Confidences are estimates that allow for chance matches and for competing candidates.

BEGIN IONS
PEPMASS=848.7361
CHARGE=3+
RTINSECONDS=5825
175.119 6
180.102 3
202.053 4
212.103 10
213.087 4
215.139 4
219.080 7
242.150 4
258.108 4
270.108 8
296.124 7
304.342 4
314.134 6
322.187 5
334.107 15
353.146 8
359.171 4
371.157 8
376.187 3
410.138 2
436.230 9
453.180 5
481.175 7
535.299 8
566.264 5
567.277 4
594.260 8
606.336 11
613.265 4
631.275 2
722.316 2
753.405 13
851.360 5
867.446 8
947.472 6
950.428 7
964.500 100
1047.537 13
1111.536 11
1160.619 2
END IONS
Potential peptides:
1) AM(+15.99)DFLQEVGPDTLM(+15.99)PNFAVNFR - secure
Modifications: oxidation on M2 and oxidation on M14
Calculated mass: 2543.1825 Da
Error: +1.6 ppm
Matched intensity: 91%
Backbone bonds with an ion: 16 of 21
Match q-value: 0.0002
Precursor neutral mass: 2543.186 Da
Assigned peaks:
| m/z | ion |
|---|---|
| 175.119 | y1 |
| 212.103 | internal-PN |
| 213.087 | internal-PD |
| 215.139 | internal-TL |
| 219.080 | b2 |
| 242.150 | internal-LQ |
| 258.108 | internal-QE |
| 270.108 | b3-CH4SO |
| 296.124 | internal-PDT-H2O |
| 314.134 | internal-PDT |
| 322.187 | y2 |
| 334.107 | b3 |
| 359.171 | internal-PNF |
| 371.157 | internal-GPDT |
| 376.187 | internal-DFL |
| 410.138 | internal-M(+15.99)DF |
| 436.230 | y3 |
| 453.180 | a4 |
| 481.175 | b4 |
| 535.299 | y4 |
| 566.264 | a5 |
| 594.260 | b5 |
| 606.336 | y5 |
| 722.316 | b6 |
| 753.405 | y6 |
| 851.360 | b7 |
| 867.446 | y7 |
| 947.472 | y8-NH3 |
| 950.428 | b8 |
| 964.500 | y8 |
| 1047.537 | y9-CH4SO |
| 1111.536 | y9 |
| 1160.619 | y10-CH4SO |

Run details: The digest was prepared with trypsin. Instrument used: Q Exactive.